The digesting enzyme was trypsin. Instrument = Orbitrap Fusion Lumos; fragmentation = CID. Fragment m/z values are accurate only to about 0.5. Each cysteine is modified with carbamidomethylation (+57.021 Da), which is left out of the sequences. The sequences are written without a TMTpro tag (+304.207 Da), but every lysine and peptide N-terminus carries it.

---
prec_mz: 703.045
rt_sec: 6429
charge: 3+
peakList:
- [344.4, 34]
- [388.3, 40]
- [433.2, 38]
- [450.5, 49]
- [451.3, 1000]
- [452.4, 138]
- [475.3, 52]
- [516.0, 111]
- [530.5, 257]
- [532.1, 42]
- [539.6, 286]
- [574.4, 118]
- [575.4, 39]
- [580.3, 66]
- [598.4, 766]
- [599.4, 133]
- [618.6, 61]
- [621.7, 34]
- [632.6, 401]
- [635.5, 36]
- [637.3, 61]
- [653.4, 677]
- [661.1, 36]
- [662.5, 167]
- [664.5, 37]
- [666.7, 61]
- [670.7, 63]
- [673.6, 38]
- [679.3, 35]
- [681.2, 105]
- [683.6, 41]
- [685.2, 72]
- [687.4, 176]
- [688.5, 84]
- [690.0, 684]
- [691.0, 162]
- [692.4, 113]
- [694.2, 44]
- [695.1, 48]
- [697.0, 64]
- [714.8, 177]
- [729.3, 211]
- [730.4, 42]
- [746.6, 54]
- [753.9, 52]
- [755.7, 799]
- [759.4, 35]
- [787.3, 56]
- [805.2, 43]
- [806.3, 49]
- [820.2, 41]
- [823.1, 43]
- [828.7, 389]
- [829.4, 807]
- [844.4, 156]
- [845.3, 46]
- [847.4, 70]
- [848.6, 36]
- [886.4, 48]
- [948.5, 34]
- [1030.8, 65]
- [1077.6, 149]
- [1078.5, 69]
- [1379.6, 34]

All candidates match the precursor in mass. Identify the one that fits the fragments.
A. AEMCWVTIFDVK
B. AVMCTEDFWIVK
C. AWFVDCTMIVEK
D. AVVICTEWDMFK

D - AVVICTEWDMFK.

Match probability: 99%
Fragment ions:
* 433.2 = y(1)-H2O
* 451.3 = y(1)
* 452.4 = y(1) isotope
* 475.3 = b(2)
* 516.0 = y(5) 2+
* 530.5 = b(7)-H2O 2+
* 539.6 = b(7) 2+
* 574.4 = b(3)
* 575.4 = b(3) isotope
* 598.4 = y(2)
* 599.4 = y(2) isotope
* 632.6 = b(8) 2+
* 687.4 = b(4)
* 688.5 = b(4) isotope
* 690.0 = b(9) 2+
* 729.3 = y(3)
* 730.4 = y(3) isotope
* 755.7 = b(10) 2+
* 828.7 = b(11) 2+
* 844.4 = y(4)
* 845.3 = y(4) isotope
* 847.4 = b(5)
* 848.6 = b(5) isotope
* 948.5 = b(6)
* 1077.6 = b(7)
* 1078.5 = b(7) isotope